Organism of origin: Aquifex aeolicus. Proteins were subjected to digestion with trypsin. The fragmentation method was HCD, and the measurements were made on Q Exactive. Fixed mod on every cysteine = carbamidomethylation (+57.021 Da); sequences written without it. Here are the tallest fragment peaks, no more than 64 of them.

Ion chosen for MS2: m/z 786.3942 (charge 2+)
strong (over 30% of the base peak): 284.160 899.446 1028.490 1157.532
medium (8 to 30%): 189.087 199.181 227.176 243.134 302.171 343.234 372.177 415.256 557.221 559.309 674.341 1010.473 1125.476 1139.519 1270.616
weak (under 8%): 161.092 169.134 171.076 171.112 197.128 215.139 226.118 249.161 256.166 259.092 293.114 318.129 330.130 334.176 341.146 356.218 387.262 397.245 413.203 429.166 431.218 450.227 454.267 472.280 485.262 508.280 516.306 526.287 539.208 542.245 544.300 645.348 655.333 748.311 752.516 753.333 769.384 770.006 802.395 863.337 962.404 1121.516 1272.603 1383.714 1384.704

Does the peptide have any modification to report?
Nope.

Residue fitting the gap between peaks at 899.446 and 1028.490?
A residue mass of 129.043, that of glutamate (E), matches the observed gap of 129.044.

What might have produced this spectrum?
STLLEEPQDSEPVK
Confidence in the match: 99%

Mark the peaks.
| m/z | ion |
|---|---|
| 161.092 | a2 |
| 169.134 | PV-CO internal |
| 171.076 | b2-H2O |
| 189.087 | b2 |
| 197.128 | PV internal |
| 199.181 | LL-CO internal |
| 215.139 | TL internal |
| 226.118 | PQ internal |
| 227.176 | LL internal |
| 243.134 | LE internal |
| 259.092 | EE internal |
| 284.160 | b3-H2O |
| 302.171 | b3 |
| 341.146 | PQD internal |
| 343.234 | y3 |
| 356.218 | LLE internal |
| 372.177 | LEE internal |
| 387.262 | a4 |
| 397.245 | b4-H2O |
| 413.203 | SEPV internal |
| 415.256 | b4 |
| 450.227 | y8(2+) |
| 454.267 | y4-H2O |
| 472.280 | y4 |
| 485.262 | LLEE internal |
| 516.306 | a5 |
| 526.287 | b5-H2O |
| 544.300 | b5 |
| 557.221 | PQDSE internal |
| 559.309 | y5 |
| 655.333 | b6-H2O |
| 674.341 | y6 |
| 802.395 | y7 |
| 899.446 | y8 |
| 1010.473 | y9-H2O |
| 1028.490 | y9 |
| 1139.519 | y10-H2O |
| 1157.532 | y10 |
| 1270.616 | y11 |